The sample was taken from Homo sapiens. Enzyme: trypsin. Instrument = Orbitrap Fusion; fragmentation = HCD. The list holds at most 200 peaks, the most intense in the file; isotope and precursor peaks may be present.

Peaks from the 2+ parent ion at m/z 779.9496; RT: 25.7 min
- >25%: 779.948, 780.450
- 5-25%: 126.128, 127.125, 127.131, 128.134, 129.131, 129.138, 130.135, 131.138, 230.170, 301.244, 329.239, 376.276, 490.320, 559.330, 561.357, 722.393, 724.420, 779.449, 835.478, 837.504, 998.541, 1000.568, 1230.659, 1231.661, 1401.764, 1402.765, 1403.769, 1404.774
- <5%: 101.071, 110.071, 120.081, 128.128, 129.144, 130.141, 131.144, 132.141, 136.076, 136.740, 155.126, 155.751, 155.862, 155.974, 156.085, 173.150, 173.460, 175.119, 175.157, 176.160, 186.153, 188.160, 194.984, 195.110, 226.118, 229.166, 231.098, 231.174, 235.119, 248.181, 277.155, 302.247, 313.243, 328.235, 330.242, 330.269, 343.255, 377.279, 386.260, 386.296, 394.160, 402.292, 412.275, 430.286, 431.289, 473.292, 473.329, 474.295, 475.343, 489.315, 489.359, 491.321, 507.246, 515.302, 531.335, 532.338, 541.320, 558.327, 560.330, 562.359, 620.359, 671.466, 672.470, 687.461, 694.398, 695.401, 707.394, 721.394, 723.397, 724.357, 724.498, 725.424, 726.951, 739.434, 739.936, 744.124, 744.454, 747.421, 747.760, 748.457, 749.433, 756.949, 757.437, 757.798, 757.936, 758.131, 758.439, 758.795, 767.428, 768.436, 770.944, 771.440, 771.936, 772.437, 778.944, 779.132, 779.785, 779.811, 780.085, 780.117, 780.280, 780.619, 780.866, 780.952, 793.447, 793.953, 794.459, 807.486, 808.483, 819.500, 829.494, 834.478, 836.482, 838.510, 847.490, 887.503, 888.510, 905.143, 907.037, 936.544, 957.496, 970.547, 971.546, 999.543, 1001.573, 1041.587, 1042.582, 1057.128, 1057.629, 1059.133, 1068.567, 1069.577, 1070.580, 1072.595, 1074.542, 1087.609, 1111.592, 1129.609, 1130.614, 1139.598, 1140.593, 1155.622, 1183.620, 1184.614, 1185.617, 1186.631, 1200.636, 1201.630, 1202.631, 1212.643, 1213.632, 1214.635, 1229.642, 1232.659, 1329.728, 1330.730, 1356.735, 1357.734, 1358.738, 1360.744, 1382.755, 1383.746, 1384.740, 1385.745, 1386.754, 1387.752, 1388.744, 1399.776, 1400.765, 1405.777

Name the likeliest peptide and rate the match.
[TMT6plex]-VTEYLYANK[TMT6plex], very high

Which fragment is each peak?
- y1, 376.276
- y2, 490.320
- y3, 561.357
- y4, 724.420
- y5, 837.504
- y6, 1000.568
- y7, 1129.609
- y8, 1230.659
- b1, 329.239
- b2, 430.286
- b3, 559.330
- b4, 722.393
- b5, 835.478
- b6, 998.541
- b7, 1069.577
- b8, 1183.620
- y2-NH3, 473.292
- y4-NH3, 707.394
- y7-H2O, 1111.592
- y8-H2O, 1212.643
- y8-NH3, 1213.632
- b2-H2O, 412.275
- b3-H2O, 541.320
- a1, 301.244
- a2, 402.292
- a3, 531.335
- a4, 694.398
- a5, 807.486
- a6, 970.547
- a7, 1041.587
- a8, 1155.622
- prec-H2O++, 770.944
- prec-NH3++, 771.440
- prec++, 779.948
- int. TE, 231.098
- int. YL, 277.155
- int. TEY, 394.160
- int. TEYL, 507.246
- Imm-Y, 136.076
- cleaved tag, 230.170
- reporter, 126.128
- reporter, 127.125
- reporter, 127.131
- reporter, 128.128
- reporter, 128.134
- reporter, 129.131
- reporter, 129.138
- reporter, 129.144
- reporter, 130.135
- reporter, 130.141
- reporter, 131.138
- reporter, 131.144
- reporter M+1, 132.141
- cleaved tag M+1, 231.174
- a1 M+1, 302.247
- b1 M+1, 330.242
- y1 M+1, 377.279
- b2 M+1, 431.289
- y2-NH3 M+1, 474.295
- y2 M+1, 491.321
- a3 M+1, 532.338
- b3 M+1, 560.330
- y3 M+1, 562.359
- a4 M+1, 695.401
- b4 M+1, 723.397
- y4 M+1, 725.424
- prec-NH3++ M+1, 771.936
- prec-NH3++ M+2, 772.437
- a5 M+1, 808.483
- b5 M+1, 836.482
- y5 M+1, 838.510
- a6 M+1, 971.546
- b6 M+1, 999.543
- y6 M+1, 1001.573
- a7 M+1, 1042.582
- b7 M+1, 1070.580
- y7 M+1, 1130.614
- b8 M+1, 1184.614
- b8 M+2, 1185.617
- y8-NH3 M+1, 1214.635
- y8 M+1, 1231.661
- y8 M+2, 1232.659

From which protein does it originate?
NAD-dependent malic enzyme, mitochondrial (ME2, P23368), residues 530 to 538.

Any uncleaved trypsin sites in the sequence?
Zero.

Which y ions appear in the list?
y1, y2, y3, y4, y5, y6, y7 and y8.

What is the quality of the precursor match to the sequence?
Expected m/z 779.9477; deviation +2.4 ppm.